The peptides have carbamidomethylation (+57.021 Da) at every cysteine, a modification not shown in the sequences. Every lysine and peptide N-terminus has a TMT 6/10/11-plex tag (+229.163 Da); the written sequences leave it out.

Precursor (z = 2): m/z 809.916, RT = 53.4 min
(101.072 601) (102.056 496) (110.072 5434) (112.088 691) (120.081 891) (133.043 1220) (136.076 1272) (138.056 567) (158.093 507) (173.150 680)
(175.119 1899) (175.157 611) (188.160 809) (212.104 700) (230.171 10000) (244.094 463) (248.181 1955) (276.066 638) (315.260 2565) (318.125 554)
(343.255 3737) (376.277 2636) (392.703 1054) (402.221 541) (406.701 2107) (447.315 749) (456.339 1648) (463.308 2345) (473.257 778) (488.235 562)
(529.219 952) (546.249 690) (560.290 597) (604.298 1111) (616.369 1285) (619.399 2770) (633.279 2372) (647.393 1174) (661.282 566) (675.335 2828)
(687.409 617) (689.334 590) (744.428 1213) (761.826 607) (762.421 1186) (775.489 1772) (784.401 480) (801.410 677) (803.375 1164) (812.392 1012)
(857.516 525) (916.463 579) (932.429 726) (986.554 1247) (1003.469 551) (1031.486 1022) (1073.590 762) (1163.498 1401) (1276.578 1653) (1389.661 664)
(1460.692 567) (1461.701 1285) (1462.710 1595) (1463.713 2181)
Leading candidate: LLCAGLESPNCR (confidence 0.50) / ILCAGLESPNCR (confidence 0.50)
Measured neutral mass: 1617.817 Da
Assignments under the best match:
| m/z | ion |
|---|---|
| 102.056 | immonium E |
| 112.088 | immonium R-NH3 |
| 133.043 | immonium C(cam) |
| 158.093 | y(1)-NH3 |
| 175.119 | y(1) |
| 230.171 | intact tag |
| 315.260 | a(1) |
| 318.125 | y(2)-NH3 |
| 343.255 | b(1) |
| 456.339 | b(2) |
| 529.219 | y(4)-NH3 |
| 546.249 | y(4) |
| 616.369 | b(3) |
| 633.279 | y(5) |
| 687.409 | b(4) |
| 744.428 | b(5) |
| 801.410 | parent-NH3^2 |
| 857.516 | b(6) |
| 932.429 | y(8) |
| 986.554 | b(7) |
| 1003.469 | y(9) |
| 1073.590 | b(8) |
| 1163.498 | y(10) |
| 1276.578 | y(11) |

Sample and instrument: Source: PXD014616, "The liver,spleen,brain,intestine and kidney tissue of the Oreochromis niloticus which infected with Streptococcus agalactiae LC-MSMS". The analysed material came from Oreochromis niloticus niloticus. Conditions of this sample: fraction: 5. The digestion used trypsin. These are HCD spectra acquired on Q Exactive.